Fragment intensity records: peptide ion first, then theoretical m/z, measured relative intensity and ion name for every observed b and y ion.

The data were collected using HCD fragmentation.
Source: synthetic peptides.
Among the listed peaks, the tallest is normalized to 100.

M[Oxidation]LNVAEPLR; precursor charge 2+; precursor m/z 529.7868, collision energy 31
175.119 (24.0) y1
261.127 (52.0) b2
288.203 (3.0) y2
375.170 (28.0) b3
385.256 (46.0) y3
474.238 (17.0) b4
514.298 (27.0) y4
545.275 (2.0) b5
585.336 (88.0) y5
684.404 (50.0) y6
798.447 (100.0) y7
911.531 (12.0) y8

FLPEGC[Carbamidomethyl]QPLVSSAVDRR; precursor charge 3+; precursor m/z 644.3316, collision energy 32
166.114 (12.0) y2^2
175.119 (5.0) y1
261.160 (7.0) b2
331.220 (12.0) y2
395.712 (2.0) y7^2
550.315 (20.0) y10^2
614.344 (6.0) y11^2
694.359 (8.0) y12^2
722.870 (79.0) y13^2
787.391 (44.0) y14^2
790.417 (3.0) y7
835.918 (100.0) y15^2
1099.622 (1.0) y10

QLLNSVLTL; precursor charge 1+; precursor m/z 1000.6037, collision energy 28
242.150 (44.9) b2
355.234 (61.8) b3
469.277 (33.7) b4
556.309 (46.1) b5
655.377 (100.0) b6
768.461 (55.1) b7
869.509 (30.3) b8

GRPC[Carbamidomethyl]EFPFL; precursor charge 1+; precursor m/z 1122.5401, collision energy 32
214.130 (45.5) b2
279.170 (18.2) y2
376.223 (60.6) y3
523.292 (33.3) y4
600.256 (100.0) b5
747.324 (48.5) b6
909.417 (60.6) y7